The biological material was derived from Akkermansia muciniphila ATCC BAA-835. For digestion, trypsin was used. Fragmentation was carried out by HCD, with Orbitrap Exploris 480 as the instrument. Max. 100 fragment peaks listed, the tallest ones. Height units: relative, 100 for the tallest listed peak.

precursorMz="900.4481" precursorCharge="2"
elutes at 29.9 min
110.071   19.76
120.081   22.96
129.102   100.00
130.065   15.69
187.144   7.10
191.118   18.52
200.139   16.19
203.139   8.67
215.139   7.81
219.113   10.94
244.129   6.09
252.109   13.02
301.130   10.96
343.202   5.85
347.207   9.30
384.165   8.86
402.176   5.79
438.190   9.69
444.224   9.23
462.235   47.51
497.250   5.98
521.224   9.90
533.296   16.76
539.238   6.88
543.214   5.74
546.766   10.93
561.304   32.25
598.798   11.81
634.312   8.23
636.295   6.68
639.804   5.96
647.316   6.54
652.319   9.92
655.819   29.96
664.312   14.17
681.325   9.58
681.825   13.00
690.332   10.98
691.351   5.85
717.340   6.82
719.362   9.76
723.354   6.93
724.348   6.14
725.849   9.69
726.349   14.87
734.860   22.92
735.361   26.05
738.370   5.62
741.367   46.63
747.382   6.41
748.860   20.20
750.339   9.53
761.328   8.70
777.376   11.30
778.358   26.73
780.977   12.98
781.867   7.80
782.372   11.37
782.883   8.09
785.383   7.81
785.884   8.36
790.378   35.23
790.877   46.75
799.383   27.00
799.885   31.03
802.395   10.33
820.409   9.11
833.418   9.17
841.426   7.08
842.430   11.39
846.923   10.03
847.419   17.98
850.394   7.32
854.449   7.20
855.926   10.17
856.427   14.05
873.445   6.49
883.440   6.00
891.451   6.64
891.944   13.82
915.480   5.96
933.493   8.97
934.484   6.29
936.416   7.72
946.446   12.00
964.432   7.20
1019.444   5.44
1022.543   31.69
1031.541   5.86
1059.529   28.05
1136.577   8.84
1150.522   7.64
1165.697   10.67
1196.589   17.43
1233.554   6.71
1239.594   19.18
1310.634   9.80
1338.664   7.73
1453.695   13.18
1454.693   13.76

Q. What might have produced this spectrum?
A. {"FAKDVCNPAIHNWTIA": 0.99}

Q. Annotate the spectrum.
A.
* 110.071 = imm(H)
* 120.081 = imm(F)
* 187.144 = TI-CO internal
* 191.118 = a2
* 200.139 = AK internal
* 203.139 = y2
* 215.139 = TI internal
* 219.113 = b2
* 244.129 = KD internal
* 252.109 = HN internal
* 301.130 = NW internal
* 347.207 = b3
* 384.165 = NWT-H2O internal
* 402.176 = NWT internal
* 438.190 = HNW internal
* 444.224 = b4-H2O
* 462.235 = b4
* 539.238 = HNWT internal
* 561.304 = b5
* 598.798 = b11^2+
* 655.819 = b12^2+
* 664.312 = b6
* 719.362 = PAIHNW internal
* 723.354 = y6-H2O
* 724.348 = y6-NH3
* 741.367 = y6
* 748.860 = b13^2+
* 761.328 = b7-NH3
* 778.358 = b7
* 782.883 = y14-NH3^2+
* 790.378 = b14-H2O^2+
* 790.877 = b14-NH3^2+
* 799.383 = b14^2+
* 799.885 = b14^2+ isotope
* 846.923 = b15-H2O^2+
* 847.419 = b15-NH3^2+
* 854.449 = y7
* 855.926 = b15^2+
* 856.427 = b15^2+ isotope
* 891.451 = parent-H2O^2+
* 891.944 = parent-NH3^2+
* 946.446 = b9
* 1022.543 = y9
* 1031.541 = a10
* 1059.529 = b10
* 1136.577 = y10
* 1196.589 = b11
* 1239.594 = y11
* 1310.634 = b12
* 1338.664 = y12
* 1453.695 = y13
* 1454.693 = y13 isotope

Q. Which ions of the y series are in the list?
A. y2, y6, y7, y9, y10, y11, y12 and y13.